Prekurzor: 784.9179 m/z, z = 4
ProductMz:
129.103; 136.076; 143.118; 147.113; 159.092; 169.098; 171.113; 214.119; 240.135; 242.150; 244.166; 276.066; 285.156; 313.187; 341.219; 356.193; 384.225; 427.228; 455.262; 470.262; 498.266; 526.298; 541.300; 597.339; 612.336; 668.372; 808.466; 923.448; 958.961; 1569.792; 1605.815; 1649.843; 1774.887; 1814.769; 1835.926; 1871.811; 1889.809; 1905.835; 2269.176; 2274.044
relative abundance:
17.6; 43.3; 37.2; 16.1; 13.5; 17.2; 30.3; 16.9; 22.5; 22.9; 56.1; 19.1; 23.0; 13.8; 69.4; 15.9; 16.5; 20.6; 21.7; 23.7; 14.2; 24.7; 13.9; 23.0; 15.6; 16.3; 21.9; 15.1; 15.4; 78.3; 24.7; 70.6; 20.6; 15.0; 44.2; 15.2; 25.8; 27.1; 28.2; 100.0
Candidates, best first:
- AVAAAAAAAVTPAAIAAATTTLAQEEPVAAPEPK + a sodium ion in place of a proton (+21.982 Da) (site open) (high)
Source protein: Serine/arginine repetitive matrix protein 1 (SRRM1, Q8IYB3); Taxon: Homo sapiens; Neutral mass: 3135.642 Da
Fragment assignments: 147.113 [y1] | 244.166 [y2] | 470.262 [y4] | 541.300 [y5] | 612.336 [y6] | 808.466 [y8] | 1774.887 [y17] | 2269.176 [y23] | 171.113 [b2] | 242.150 [b3] | 313.187 [b4] | 384.225 [b5] | 455.262 [b6] | 526.298 [b7] | 597.339 [b8] | 668.372 [b9] | 129.103 [y1-H2O] | 143.118 [a2] | 214.119 [internal AAA] | 240.135 [internal PAA] | 285.156 [internal AAAA]

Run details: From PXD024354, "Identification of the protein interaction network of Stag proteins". Species of origin: Homo sapiens. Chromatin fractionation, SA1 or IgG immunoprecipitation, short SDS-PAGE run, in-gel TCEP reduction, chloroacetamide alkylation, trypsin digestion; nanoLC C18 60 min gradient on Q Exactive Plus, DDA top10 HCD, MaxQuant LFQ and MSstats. Sample conditions: strain: HCT116 RAD21-mAID-mClover OsTIR1; material: chromatin-bound protein immunoprecipitate. For digestion, trypsin was used. The software merged each recognised isotope cluster into one peak at charge 1.